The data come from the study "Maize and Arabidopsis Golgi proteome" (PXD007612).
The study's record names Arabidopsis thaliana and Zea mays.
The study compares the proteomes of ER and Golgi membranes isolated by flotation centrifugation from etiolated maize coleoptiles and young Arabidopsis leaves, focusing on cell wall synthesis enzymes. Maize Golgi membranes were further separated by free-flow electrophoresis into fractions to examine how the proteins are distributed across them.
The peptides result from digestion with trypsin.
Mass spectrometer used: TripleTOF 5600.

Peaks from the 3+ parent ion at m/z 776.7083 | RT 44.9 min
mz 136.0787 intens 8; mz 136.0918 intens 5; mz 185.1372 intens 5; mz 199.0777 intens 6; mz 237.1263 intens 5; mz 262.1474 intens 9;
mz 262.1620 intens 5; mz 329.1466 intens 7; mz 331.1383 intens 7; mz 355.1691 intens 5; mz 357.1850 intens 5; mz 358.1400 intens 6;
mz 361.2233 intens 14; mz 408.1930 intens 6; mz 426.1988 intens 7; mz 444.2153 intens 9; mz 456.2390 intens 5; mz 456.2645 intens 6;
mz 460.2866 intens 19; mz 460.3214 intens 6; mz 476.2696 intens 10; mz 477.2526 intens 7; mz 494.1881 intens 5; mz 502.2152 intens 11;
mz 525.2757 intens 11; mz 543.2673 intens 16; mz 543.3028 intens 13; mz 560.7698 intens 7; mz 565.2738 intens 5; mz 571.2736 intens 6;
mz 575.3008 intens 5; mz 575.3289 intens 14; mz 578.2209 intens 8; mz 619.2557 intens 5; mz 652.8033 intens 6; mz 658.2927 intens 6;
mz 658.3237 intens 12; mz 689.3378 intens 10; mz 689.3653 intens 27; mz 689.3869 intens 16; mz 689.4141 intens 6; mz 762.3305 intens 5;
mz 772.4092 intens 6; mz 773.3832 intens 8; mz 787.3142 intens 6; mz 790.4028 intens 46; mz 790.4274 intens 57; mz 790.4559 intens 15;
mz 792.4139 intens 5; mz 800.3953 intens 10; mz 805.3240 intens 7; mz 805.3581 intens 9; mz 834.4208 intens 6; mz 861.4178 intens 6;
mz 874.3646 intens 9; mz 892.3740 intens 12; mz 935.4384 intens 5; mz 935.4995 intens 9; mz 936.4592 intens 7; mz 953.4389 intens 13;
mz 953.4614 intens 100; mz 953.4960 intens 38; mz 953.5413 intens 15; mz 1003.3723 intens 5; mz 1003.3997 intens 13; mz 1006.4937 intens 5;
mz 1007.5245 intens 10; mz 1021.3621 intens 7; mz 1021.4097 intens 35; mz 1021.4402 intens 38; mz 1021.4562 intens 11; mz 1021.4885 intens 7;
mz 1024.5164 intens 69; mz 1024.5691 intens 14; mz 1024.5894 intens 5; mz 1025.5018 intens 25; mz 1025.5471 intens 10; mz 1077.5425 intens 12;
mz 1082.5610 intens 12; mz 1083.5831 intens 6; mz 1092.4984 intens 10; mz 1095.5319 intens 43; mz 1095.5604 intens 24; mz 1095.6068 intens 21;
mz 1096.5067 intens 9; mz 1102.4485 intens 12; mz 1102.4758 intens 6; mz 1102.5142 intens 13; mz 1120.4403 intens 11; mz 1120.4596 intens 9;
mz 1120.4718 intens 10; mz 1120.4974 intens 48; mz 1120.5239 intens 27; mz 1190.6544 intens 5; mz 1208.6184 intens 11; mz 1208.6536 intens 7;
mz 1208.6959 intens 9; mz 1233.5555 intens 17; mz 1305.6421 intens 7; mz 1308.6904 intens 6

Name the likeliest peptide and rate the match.
SPSTAVDM(ox)SEVLAAYTNDVVSR (confidence 99%)

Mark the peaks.
- 262.1474: y2
- 329.1466: int. NDV
- 355.1691: b4-H2O
- 361.2233: y3
- 426.1988: b5-H2O
- 444.2153: b5
- 456.2390: int. PSTAV
- 460.2866: y4
- 477.2526: y8^2
- 494.1881: int. YTND
- 525.2757: b6-H2O
- 543.2673: b6
- 571.2736: int. PSTAVD
- 575.3008: y5
- 658.2927: b7
- 689.3653: y6
- 772.4092: y7-H2O
- 773.3832: y7-NH3
- 787.3142: b8-H2O
- 790.4028: y7
- 805.3240: b8
- 874.3646: b9-H2O
- 892.3740: b9
- 935.4384: y8-H2O
- 936.4592: y8-NH3
- 953.4614: y8
- 1003.3997: b10-H2O
- 1006.4937: y9-H2O
- 1021.4097: b10
- 1024.5164: y9
- 1077.5425: y10-H2O
- 1095.5319: y10
- 1102.4758: b11-H2O
- 1120.4718: b11
- 1190.6544: y11-H2O
- 1208.6184: y11
- 1233.5555: b12